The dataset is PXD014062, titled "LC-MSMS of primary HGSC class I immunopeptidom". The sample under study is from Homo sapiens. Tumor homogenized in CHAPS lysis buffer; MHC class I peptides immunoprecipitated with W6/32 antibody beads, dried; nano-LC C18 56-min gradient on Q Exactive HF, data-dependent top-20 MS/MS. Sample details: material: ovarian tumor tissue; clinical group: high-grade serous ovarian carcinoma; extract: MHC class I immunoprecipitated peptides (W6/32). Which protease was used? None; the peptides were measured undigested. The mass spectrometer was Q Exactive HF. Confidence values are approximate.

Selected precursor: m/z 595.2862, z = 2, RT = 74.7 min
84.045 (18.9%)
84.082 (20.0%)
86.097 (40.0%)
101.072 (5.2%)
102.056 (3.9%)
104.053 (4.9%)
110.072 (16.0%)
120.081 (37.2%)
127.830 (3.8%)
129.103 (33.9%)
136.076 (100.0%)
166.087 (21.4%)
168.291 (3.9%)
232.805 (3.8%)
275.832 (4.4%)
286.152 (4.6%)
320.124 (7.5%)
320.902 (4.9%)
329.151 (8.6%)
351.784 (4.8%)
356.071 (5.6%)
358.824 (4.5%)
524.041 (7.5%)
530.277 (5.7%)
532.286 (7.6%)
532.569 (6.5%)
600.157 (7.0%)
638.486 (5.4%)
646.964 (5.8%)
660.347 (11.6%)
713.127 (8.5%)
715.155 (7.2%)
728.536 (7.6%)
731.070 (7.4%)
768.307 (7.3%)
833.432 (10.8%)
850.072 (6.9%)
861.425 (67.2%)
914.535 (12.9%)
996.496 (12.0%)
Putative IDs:
* ERVFQSNYF: 99%
Mods: none
Chemical formula: C55H76N14O16
Error: +1.2 ppm
Intensity explained: 53%
Bond coverage: 5 of 8
Protein: Caprin-1 (CAPRIN1, Q14444)
Neutral mass: 1188.558 Da
Matched peaks: 84.045 [immonium E-18] | 101.072 [immonium Q] | 102.056 [a1] | 120.081 [immonium F] | 136.076 [immonium Y] | 166.087 [y1] | 286.152 [b2] | 329.151 [y2] | 532.286 [b4] | 660.347 [b5] | 833.432 [a7] | 861.425 [b7]